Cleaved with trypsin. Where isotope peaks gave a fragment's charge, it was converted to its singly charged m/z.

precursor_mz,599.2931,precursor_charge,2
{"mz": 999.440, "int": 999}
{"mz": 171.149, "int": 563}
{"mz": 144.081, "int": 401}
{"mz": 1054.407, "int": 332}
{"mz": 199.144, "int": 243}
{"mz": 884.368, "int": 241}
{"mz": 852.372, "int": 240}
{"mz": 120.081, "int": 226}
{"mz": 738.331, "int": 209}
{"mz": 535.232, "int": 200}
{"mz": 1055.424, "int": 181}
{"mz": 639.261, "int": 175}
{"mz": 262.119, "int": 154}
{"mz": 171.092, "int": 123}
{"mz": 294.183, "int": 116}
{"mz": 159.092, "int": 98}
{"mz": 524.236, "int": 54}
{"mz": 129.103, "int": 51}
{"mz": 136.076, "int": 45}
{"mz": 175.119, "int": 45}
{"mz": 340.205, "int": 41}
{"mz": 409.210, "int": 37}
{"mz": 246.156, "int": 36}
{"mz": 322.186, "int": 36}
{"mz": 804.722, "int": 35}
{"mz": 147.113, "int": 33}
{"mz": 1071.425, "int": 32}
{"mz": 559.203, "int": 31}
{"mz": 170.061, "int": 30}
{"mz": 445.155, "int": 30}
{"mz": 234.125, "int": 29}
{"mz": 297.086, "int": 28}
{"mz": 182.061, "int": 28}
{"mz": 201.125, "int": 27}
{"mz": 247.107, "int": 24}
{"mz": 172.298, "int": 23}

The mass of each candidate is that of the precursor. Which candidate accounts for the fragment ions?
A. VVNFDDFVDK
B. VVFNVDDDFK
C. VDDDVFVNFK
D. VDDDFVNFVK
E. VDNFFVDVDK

(B)
Matches among the b and y ions: 4 for A, 9 for B, 3 for C, 2 for D and 1 for E.

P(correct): 99%
Peak assignments: y8 at 999.440, a2 at 171.149, b2 at 199.144, y7 at 852.372, Imm-F at 120.081, y6 at 738.331, y5 at 639.261, int(FN) at 262.119, y2 at 294.183, y4 at 524.236, y1-H2O at 129.103, y3 at 409.210, y1 at 147.113, int(VDDD) at 445.155, int(FN-CO) at 234.125